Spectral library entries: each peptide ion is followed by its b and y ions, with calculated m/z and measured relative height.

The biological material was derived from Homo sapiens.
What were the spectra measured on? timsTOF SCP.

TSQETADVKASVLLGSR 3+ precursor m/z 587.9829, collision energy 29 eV
317.146 448 b3
319.172 887 y3
432.257 644 y4
446.188 560 b4
465.790 672 y9++
515.324 934 y10++
545.341 999 y5
547.236 215 b5
572.838 663 y11++
644.409 486 y6
658.880 747 y13++
723.402 420 y14++
731.441 616 y7
733.300 448 b7
787.431 672 y15++
802.478 644 y8
830.947 476 y16++
832.368 523 b8
930.573 215 y9
1316.753 261 y13

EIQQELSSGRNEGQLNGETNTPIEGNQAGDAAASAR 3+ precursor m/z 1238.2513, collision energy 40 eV
246.156 376 y2
333.188 318 y3
371.193 344 b3
404.225 318 y4
459.225 298 y10++
475.262 337 y5
499.251 331 b4
546.299 292 y6
609.279 435 y13++
628.294 435 b5
714.347 999 y15++
714.839 454 b13++
718.348 182 y8
741.378 246 b6
764.871 623 y16++
789.385 454 y9
828.410 136 b7
872.416 234 y18++
917.444 305 y10
965.448 389 y20++
985.464 500 b18++
1022.470 350 y21++
1031.486 65 y11
1035.988 169 b19++
1088.508 376 y12
1143.533 467 b21++
1248.602 402 b23++
1427.687 234 y15

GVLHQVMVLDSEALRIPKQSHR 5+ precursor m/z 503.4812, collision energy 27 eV
312.178 440 y2
399.210 634 y3
407.240 881 b4
527.268 97 y4
535.299 559 b5
567.846 999 y9++
590.313 913 b11++
603.365 763 y10++
634.367 967 b6
655.363 591 y5
667.886 677 y11++
711.402 483 y12++
752.416 354 y6
765.408 623 b7
768.916 473 y13++
825.458 999 y14++
881.488 193 b16++
940.512 311 y16++